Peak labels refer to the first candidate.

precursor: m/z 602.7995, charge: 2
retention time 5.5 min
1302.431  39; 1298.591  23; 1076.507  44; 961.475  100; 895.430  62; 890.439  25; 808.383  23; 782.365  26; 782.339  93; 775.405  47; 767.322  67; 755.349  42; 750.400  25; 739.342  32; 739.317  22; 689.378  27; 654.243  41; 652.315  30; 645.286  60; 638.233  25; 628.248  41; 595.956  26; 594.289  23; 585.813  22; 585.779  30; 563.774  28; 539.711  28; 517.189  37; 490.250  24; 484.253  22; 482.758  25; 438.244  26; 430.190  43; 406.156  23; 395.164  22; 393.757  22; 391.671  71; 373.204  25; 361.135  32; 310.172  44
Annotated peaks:
- 310.172: y2
- 391.671: b7 2+
- 430.190: b4
- 594.289: p-NH3 2+
- 628.248: b6-NH3
- 645.286: b6
- 775.405: y6
- 782.339: b7
- 890.439: y7
- 895.430: b8
- 961.475: y8
- 1076.507: y9
Candidate: KDADSQHIYK (0.99)
Modifications: none
Calculated monoisotopic mass: 1203.5884 Da
Precursor error: -3.3 ppm
Share of listed intensity explained: 44%
Backbone bonds with an ion: 7 of 9
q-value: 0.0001

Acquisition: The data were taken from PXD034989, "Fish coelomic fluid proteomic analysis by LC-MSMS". The protein sample was treated with trypsin for digestion. Measurements were performed with timsTOF Pro as the instrument.